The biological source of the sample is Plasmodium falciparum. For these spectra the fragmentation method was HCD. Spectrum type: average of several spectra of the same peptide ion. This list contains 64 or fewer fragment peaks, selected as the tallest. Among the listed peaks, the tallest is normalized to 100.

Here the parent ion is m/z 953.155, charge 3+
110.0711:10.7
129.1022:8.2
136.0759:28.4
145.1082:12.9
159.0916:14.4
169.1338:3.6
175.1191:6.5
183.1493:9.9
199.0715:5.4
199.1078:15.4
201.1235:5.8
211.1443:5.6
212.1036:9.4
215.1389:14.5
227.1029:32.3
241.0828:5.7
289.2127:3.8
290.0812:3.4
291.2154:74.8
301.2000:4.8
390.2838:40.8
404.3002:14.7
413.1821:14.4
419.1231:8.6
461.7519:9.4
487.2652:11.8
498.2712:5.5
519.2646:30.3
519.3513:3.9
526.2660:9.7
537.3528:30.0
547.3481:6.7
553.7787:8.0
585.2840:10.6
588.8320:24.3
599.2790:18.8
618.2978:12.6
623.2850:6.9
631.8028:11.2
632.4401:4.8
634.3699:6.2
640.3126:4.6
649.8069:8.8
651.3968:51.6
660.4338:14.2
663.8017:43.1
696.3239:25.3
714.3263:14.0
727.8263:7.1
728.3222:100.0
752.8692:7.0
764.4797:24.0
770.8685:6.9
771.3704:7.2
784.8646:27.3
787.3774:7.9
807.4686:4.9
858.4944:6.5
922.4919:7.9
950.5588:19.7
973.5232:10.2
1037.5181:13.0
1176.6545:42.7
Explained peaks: 291.2154 = y1 +K[iTRAQ4plex], 390.2838 = y2 +V, 537.3528 = y3 +F, 651.3968 = y4 +N, 764.4797 = y5 +L, 950.5588 = y6 +W, 1176.6545 = y8 +PE, 588.8320 = y8^2+, 547.3481 = b3 +[iTRAQ4plex]-RVF, 660.4338 = b4 +I, 807.4686 = b5 +M[Oxidation], 922.4919 = b6 +D, 461.7519 = b6^2+, 1037.5181 = b7 +D, 519.2646 = b7^2+, 599.2790 = b8^2+ +C[Carbamidomethyl], 663.8017 = b9^2+ +E, 728.3222 = b10^2+ +E, 784.8646 = b11^2+ +I, 634.3699 = y4-NH3, 858.4944 = b6-CH4SO, 973.5232 = b7-CH4SO, 519.3513 = a3, 632.4401 = a4, 183.1493 = internal-IP-CO, 199.1078 = internal-PE-CO, 211.1443 = internal-IP, 227.1029 = internal-PE, 290.0812 = internal-C[Carbamidomethyl]E, 413.1821 = internal-PEW, 419.1231 = internal-C[Carbamidomethyl]EE, 526.2660 = internal-IPEW, 640.3126 = internal-PEWLN, 787.3774 = internal-PEWLNF, 159.0916 = immonium W, 145.1082 = cleaved tag
Candidates:
* [iTRAQ4plex]-RVFIM[Oxidation]DDC[Carbamidomethyl]EEIIPEWLNFVK[iTRAQ4plex], confident, 99%
Modifications: an iTRAQ 4-plex tag on the N-terminus, oxidation on M5, carbamidomethylation on C8 and an iTRAQ 4-plex tag on K20 | Chemical formula: C125[13C]6H201N29[15N]2O36S2 | Calculated mass: 2856.4434 Da | Matched intensity: 74% | Bonds covered: 16 of 19 | Order taken from the database: R1-F3, P13-E14